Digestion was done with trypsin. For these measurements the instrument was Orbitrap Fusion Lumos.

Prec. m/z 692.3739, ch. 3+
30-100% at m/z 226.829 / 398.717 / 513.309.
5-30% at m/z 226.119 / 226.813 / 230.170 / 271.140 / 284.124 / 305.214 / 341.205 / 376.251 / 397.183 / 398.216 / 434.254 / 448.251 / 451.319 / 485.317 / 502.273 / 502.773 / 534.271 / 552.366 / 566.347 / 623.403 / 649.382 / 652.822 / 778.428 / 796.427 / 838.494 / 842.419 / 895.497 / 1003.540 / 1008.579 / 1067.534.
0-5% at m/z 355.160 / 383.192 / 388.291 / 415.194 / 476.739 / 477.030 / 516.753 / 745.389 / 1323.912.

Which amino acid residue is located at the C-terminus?
Residue: lysine (K).

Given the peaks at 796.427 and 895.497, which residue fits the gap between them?
A gap of 99.070 fits valine (V), residue mass 99.068.

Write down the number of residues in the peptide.
Its length is 13 residues.

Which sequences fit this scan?
- (+304.21)-AHPADVLPQEM(+15.99)DK(+304.21) | 0.99

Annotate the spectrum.
226.119 = internal-PQ | 284.124 = internal-PAD | 305.214 = intact tag | 341.205 = b4++ | 355.160 = internal-PQE | 376.251 = b1 | 383.192 = internal-PADV | 398.717 = b5++ | 448.251 = b6++ | 451.319 = y1 | 476.739 = y5-H2O++ | 485.317 = a2 | 502.273 = y6-CH4SO++ | 502.773 = y6-CH4SO++ isotope | 513.309 = b2 | 534.271 = y6++ | 566.347 = y2 | 649.382 = y3-CH4SO | 778.428 = y4-CH4SO | 796.427 = b5 | 842.419 = y4 | 895.497 = b6 | 1003.540 = y6-CH4SO | 1008.579 = b7 | 1067.534 = y6